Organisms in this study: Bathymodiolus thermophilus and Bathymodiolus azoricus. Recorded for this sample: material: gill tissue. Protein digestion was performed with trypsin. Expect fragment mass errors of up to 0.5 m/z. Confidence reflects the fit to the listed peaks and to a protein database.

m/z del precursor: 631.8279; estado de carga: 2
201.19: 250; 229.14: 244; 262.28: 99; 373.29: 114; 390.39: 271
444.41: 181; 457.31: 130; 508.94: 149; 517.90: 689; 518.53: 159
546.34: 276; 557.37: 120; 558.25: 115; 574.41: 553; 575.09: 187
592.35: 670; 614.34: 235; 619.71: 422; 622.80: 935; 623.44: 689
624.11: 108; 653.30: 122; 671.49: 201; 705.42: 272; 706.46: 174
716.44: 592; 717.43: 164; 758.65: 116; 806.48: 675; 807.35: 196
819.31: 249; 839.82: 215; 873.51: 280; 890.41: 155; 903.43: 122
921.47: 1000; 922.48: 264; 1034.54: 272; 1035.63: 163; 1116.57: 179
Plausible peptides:
  DLLDTISDKDK [high]
Formula: C53H91N13O22
Mass error: +0.9 ppm
Explained intensity: 64%
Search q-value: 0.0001
Observed mass: 1261.641 Da
Order taken from the database: S7-D8
Fragment annotation: y2 +DK = 262.28, y3 +K = 390.39, y5 +SD = 592.35, y6 +I = 705.42, y7 +T = 806.48, y8 +D = 921.47, y9 +L = 1034.54, y9 2+ = 517.90, y10 2+ +L = 574.41, b2 +DL = 229.14, b4 +LD = 457.31, b6 +TI = 671.49, b8 +SD = 873.51, b10 +KD = 1116.57, y3-NH3 = 373.29, y9-H2O 2+ = 508.94, b6-H2O = 653.30, a2 = 201.19, prec-H2O 2+ = 622.80, y7 13C = 807.35, y8 13C = 922.48, y9 13C = 1035.63